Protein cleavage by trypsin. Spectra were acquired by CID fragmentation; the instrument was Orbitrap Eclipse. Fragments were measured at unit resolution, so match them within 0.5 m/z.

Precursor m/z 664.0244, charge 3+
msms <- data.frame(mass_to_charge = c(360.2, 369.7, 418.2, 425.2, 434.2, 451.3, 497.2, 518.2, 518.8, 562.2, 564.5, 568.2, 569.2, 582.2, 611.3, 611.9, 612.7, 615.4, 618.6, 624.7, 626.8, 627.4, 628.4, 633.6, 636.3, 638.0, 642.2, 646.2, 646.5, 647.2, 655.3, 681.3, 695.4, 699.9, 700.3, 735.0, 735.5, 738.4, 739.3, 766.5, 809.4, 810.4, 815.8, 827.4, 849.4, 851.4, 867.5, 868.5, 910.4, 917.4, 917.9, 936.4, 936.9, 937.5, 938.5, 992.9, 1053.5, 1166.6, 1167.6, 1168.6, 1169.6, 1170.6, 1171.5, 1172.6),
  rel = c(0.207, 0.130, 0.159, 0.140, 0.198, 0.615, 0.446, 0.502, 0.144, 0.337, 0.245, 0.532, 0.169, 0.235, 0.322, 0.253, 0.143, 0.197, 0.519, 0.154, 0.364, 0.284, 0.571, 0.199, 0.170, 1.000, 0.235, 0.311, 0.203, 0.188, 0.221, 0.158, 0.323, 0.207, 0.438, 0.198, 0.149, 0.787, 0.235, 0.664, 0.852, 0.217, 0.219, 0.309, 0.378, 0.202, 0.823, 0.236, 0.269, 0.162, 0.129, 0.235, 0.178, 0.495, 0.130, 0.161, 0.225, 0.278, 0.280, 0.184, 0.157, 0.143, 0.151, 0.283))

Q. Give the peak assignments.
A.
ion	m/z
y4	360.2
y5 +H	497.2
y6 +A	568.2
y7 +L	681.3
y8 +G	738.4
y8 2+	369.7
y9 +A	809.4
y10 +Q	937.5
y11 2+ +W	562.2
b3 +[+304.2071]-GYG	582.2
b4 +L	695.4
b5 +A	766.5
b6 +T	867.5
b7 +W	1053.5
b9 2+ +QA	626.8
b10 2+ +G	655.3
b13 2+ +LAH	815.8
b14 2+ +A	851.4
b6-H2O	849.4
b10-H2O 2+	646.5
y6 iso1	569.2
y8 iso1	739.3
y9 iso1	810.4
b6 iso1	868.5
y10 iso1	938.5

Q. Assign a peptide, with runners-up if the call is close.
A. [+304.2071]-GYGLATWQAGLAHAGGR (99%)

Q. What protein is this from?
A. GCN5-related N-acetyltransferase (KY5_7327, A0A291QLM1), residues 87 to 103.

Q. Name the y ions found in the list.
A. y4, y5, y6, y7, y8, y9, y10 and y11.

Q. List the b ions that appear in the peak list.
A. b3, b4, b5, b6, b7, b9, b10, b13 and b14.